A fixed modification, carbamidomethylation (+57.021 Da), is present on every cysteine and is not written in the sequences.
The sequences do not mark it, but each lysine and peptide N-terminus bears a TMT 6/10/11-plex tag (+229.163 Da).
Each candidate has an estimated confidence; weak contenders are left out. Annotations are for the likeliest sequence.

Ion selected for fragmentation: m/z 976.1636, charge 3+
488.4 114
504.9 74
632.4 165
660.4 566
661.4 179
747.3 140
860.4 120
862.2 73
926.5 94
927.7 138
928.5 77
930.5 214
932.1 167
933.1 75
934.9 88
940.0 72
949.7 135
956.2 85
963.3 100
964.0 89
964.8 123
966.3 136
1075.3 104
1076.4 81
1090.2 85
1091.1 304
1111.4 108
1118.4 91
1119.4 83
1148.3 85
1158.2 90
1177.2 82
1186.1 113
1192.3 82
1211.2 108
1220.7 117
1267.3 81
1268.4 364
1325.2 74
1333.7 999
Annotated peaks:
ion	m/z
y4	488.4
y6	632.4
y7	747.3
y8	860.4
y10	1075.3
y17++	940.0
b4	660.4
b14++	862.2
b15++	926.5
b19++	1148.3
b21-H2O++	1211.2
b4 isotope	661.4
y10 isotope	1076.4
Plausible peptides:
* GLM[+15.9949]LPPPPALEDDMESQLDGSLISR [90%]
PTMs: oxidation on M3 | Theoretical neutral mass: 2925.4667 Da | Precursor mass error: +0.8 ppm | Cleavages seen: 8 of 24 | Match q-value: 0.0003 | Taxon: Homo sapiens | Precursor neutral mass: 2925.469 Da | Order not fixed by the main ion series: G1-L4, A9-M14, S16-Q17, G20-S21, L22-R25

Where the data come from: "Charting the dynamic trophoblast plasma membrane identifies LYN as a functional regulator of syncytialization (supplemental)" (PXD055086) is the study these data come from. The sample originates from Homo sapiens. Sample conditions: extract: streptavidin enrichment of proximity-biotinylated plasma membrane proteins. For digestion, trypsin was used. The mass spectrometer used was Orbitrap Fusion Lumos, with CID as the fragmentation method. Expect fragment mass errors of up to 0.5 m/z.